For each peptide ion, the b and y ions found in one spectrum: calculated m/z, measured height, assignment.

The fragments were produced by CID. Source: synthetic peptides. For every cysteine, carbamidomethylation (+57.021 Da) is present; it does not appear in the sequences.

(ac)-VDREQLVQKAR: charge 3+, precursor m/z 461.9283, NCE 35
175.12/900 [y1]
246.16/1200 [y2]
251.66/400 [y4(2+)]
257.11/100 [b2]
301.19/1200 [y5(2+)]
335.66/400 [b5(2+)]
357.73/800 [y6(2+)]
374.25/3601 [y3]
392.20/800 [b6(2+)]
413.21/900 [b3]
421.76/900 [y7(2+)]
441.74/1300 [b7(2+)]
486.29/700 [y8(2+)]
502.31/10000 [y4]
542.26/1300 [b4]
564.34/700 [y9(2+)]
569.81/300 [b9(2+)]
601.38/3101 [y5]
605.33/900 [b10(2+)]
621.85/5000 [y10(2+)]
670.32/5000 [b5]
714.46/600 [y6]
783.40/5601 [b6]
882.47/1100 [b7]
1010.53/200 [b8]

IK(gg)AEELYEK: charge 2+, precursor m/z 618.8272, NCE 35
276.16/400 [y2]
356.23/1000 [b2]
427.27/600 [b3]
439.22/900 [y3]
552.30/1100 [y4]
556.31/300 [b4]
562.29/5098 [y8(2+)]
681.35/800 [y5]
685.35/500 [b5]
798.44/700 [b6]
810.39/1600 [y6]
881.43/10000 [y7]
961.50/700 [b7]
1090.54/700 [b8]
1123.56/400 [y8]

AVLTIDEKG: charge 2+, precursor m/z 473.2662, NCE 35
171.11/3501 [b2]
204.13/300 [y2]
284.20/2100 [b3]
333.18/800 [y3]
385.24/1801 [b4]
388.21/4399 [y7(2+)]
435.75/2300 [b8(2+)]
437.75/400 [y8(2+)]
448.20/3101 [y4]
498.33/1100 [b5]
561.29/2600 [y5]
613.36/700 [b6]
662.34/5898 [y6]
742.40/400 [b7]
775.42/10000 [y7]

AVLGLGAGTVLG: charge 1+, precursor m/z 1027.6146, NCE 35
511.32/238 [b6]
517.30/476 [y6]
574.32/952 [y7]
582.36/952 [b7]
639.38/714 [b8]
687.40/476 [y8]
740.43/2380 [b9]
744.43/952 [y9]
839.50/9048 [b10]
857.51/1666 [y10]
952.58/10000 [b11]

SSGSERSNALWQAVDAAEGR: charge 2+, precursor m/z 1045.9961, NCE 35
361.18/100 [y3]
432.22/200 [y4]
503.26/7202 [y5]
588.28/300 [b11(2+)]
604.27/400 [b6]
608.31/200 [y11(2+)]
618.28/700 [y6]
643.83/100 [y12(2+)]
687.82/300 [b13(2+)]
691.30/200 [b7]
717.35/400 [y7]
737.36/100 [b14(2+)]
788.39/1100 [y8]
794.87/200 [b15(2+)]
805.34/500 [b8]
822.42/3301 [y15(2+)]
830.39/200 [b16(2+)]
865.91/200 [b17(2+)]
876.38/600 [b9]
886.94/300 [y16(2+)]
916.45/1100 [y9]
930.45/300 [y17(2+)]
958.96/1000 [y18(2+)]
989.46/1600 [b10]
1002.48/600 [y19(2+)]
1102.53/1400 [y10]
1175.54/1100 [b11]
1215.61/900 [y11]
1286.65/900 [y12]
1303.60/800 [b12]
1374.64/500 [b13]
1400.69/700 [y13]
1473.71/900 [b14]
1487.72/1200 [y14]
1588.73/10000 [b15]
1659.77/400 [b16]
1730.81/300 [b17]
1859.85/1500 [b18]
1916.87/300 [b19]

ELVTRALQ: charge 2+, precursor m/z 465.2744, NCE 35
147.08/8096 [y1]
243.13/2856 [b2]
244.15/238 [y4(2+)]
260.16/3572 [y2]
331.20/1904 [y3]
335.70/476 [b6(2+)]
342.20/1428 [b3]
344.21/3333 [y6(2+)]
392.24/476 [b7(2+)]
400.75/714 [y7(2+)]
443.25/1428 [b4]
487.30/3572 [y4]
588.35/10000 [y5]
599.35/714 [b5]
670.39/952 [b6]
687.41/5952 [y6]
783.47/5000 [b7]

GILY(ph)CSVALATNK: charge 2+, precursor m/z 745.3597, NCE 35
261.16/400 [y2]
284.20/500 [b3]
358.72/200 [y7(2+)]
362.20/1500 [y3]
402.23/100 [y8(2+)]
433.24/3000 [y4]
482.25/200 [y9(2+)]
527.23/1400 [b4]
546.32/1700 [y5]
603.76/600 [y10(2+)]
617.36/5498 [y6]
660.31/6099 [y11(2+)]
687.26/1000 [b5]
716.43/10000 [y7]
774.29/600 [b6]
803.46/1100 [y8]
873.36/1600 [b7]
944.39/1300 [b8]
963.49/3000 [y9]
1057.48/3000 [b9]
1128.52/1700 [b10]
1206.52/2000 [y10]
1229.56/500 [b11]
1319.61/300 [y11]
1343.61/500 [b12]

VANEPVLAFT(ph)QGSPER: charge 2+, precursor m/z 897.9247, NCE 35
285.16/500 [b3]
401.21/7900 [y3]
414.20/2800 [b4]
488.25/2500 [y4]
511.25/1000 [b5]
545.27/4500 [y5]
593.27/1300 [y10(2+)]
610.32/3000 [b6]
642.80/1000 [y11(2+)]
673.33/3201 [y6]
691.33/2500 [y12(2+)]
723.40/5000 [b7]
755.85/600 [y13(2+)]
794.44/4700 [b8]
812.87/2500 [y14(2+)]
854.34/4600 [y7]
941.51/2800 [b9]
1001.41/5898 [y8]
1072.45/9102 [y9]
1122.52/100 [b10]
1185.53/6099 [y10]
1250.58/900 [b11]
1284.60/1300 [y11]
1307.60/600 [b12]
1381.65/10000 [y12]
1394.64/3000 [b13]
1510.69/400 [y13]
1620.73/400 [b15]

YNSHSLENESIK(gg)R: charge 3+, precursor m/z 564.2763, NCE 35
175.12/700 [y1]
265.67/300 [y3(2+)]
278.11/800 [b2]
295.12/100 [b5(2+)]
309.19/1000 [y4(2+)]
351.66/100 [b6(2+)]
365.15/1000 [b3]
373.71/300 [y5(2+)]
416.19/500 [b7(2+)]
417.26/5801 [y2]
430.73/2100 [y6(2+)]
473.21/1700 [b8(2+)]
495.25/500 [y7(2+)]
502.20/700 [b4]
530.34/6602 [y3]
537.73/4099 [b9(2+)]
581.24/1400 [b10(2+)]
589.24/300 [b5]
595.31/500 [y9(2+)]
617.37/10000 [y4]
637.79/600 [b11(2+)]
663.84/700 [y10(2+)]
702.32/1000 [b6]
707.36/1899 [y11(2+)]
746.42/1801 [y5]
758.85/1200 [b12(2+)]
764.38/1100 [y12(2+)]
831.36/2400 [b7]
860.46/800 [y6]
945.41/900 [b8]
1074.45/400 [b9]
1161.48/300 [b10]
1274.56/100 [b11]

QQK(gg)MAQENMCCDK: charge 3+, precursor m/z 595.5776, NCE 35
257.12/400 [b2]
262.14/800 [y2]
291.60/400 [y4(2+)]
315.66/100 [b4(2+)]
351.17/1100 [b5(2+)]
357.12/1400 [y5(2+)]
414.15/2200 [y6(2+)]
415.20/700 [b6(2+)]
422.17/2900 [y3]
478.67/2100 [y7(2+)]
479.72/1300 [b7(2+)]
499.26/500 [b3]
536.75/1300 [b8(2+)]
542.70/3401 [y8(2+)]
578.22/7798 [y9(2+)]
582.20/10000 [y4]
602.27/200 [b9(2+)]
630.30/200 [b4]
643.74/1000 [y10(2+)]
682.28/400 [b10(2+)]
701.34/700 [b5]
713.24/5898 [y5]
762.30/200 [b11(2+)]
764.80/2400 [y11(2+)]
819.81/800 [b12(2+)]
827.28/9102 [y6]
828.83/2800 [y12(2+)]
829.40/900 [b6]
956.33/5298 [y7]
958.44/600 [b7]
1084.39/700 [y8]
1155.42/200 [y9]

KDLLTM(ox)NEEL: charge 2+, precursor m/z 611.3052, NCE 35
244.13/921 [b2]
261.14/395 [y2]
357.21/921 [b3]
470.30/8945 [b4]
481.24/1053 [b8(2+)]
504.23/921 [y4]
545.76/10000 [b9(2+)]
571.34/1974 [b5]
651.27/1316 [y5]
718.38/1448 [b6]
752.31/7764 [y6]
832.42/789 [b7]
865.40/1053 [y7]
961.47/4080 [b8]
978.48/395 [y8]
1090.51/2500 [b9]
1093.51/526 [y9]

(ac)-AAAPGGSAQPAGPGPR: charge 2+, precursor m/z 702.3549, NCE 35
256.13/300 [b3]
426.25/400 [y4]
467.22/200 [b6]
483.27/700 [y5]
497.76/1700 [y11(2+)]
554.30/300 [y6]
574.79/10000 [y13(2+)]
610.31/1100 [y14(2+)]
625.29/300 [b8]
645.83/500 [y15(2+)]
651.36/3601 [y7]
753.35/700 [b9]
779.42/1100 [y8]
850.45/500 [y9]
921.44/300 [b11]
937.48/200 [y10]
978.46/200 [b12]
994.51/200 [y11]
1148.58/1300 [y13]